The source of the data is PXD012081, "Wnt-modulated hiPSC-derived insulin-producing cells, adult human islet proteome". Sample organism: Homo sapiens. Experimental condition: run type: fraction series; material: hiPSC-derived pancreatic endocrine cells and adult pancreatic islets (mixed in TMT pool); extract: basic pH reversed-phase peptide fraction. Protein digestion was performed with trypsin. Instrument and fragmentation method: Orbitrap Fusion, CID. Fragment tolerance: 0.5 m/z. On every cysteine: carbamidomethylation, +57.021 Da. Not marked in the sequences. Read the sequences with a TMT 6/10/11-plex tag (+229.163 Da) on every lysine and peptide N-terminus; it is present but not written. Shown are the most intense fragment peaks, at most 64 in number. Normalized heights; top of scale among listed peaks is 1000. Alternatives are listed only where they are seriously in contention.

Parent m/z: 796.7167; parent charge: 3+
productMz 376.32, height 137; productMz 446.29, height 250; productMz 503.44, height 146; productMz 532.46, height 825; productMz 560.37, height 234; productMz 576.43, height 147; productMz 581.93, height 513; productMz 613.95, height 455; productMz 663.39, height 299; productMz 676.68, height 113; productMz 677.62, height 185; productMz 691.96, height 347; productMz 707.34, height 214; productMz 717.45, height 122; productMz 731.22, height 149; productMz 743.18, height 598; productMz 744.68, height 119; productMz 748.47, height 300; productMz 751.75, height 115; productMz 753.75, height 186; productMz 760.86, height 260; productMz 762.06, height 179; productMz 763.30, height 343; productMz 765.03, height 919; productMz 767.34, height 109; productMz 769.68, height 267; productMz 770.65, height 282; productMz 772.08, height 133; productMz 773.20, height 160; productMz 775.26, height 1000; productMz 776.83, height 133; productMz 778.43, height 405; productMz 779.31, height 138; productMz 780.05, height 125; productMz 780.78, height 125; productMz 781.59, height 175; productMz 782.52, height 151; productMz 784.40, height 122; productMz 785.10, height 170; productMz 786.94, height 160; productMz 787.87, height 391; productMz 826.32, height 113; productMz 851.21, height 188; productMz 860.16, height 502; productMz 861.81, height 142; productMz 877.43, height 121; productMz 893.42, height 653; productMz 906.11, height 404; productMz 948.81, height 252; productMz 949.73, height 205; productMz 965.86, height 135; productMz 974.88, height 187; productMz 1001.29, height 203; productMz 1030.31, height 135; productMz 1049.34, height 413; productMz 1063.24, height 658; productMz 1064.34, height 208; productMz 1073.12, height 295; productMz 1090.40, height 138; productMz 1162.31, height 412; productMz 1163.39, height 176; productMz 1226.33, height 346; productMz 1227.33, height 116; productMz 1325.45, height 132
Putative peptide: ETFGVNN[+0.9840]AVYGIDAM[+15.9949]NPSSR (moderate, 80%); ETFGVN[+0.9840]NAVYGIDAM[+15.9949]NPSSR (very weak, 15%)
Taxon: Homo sapiens
Annotated peaks (first sequence): 532.46 y10(2+), 560.37 y5, 613.95 y11(2+), 663.39 y12(2+) or b10(2+), 691.96 b11(2+), 707.34 y6, 748.47 b12(2+), 763.30 b5, 778.43 y7, 779.31 y7 iso1, 877.43 b6, 893.42 y8, 906.11 b15-18(2+), 1063.24 y10 or b8, 1162.31 b9, 1163.39 b9 iso1, 1226.33 y11, 1227.33 y11 iso1, 1325.45 y12 or b10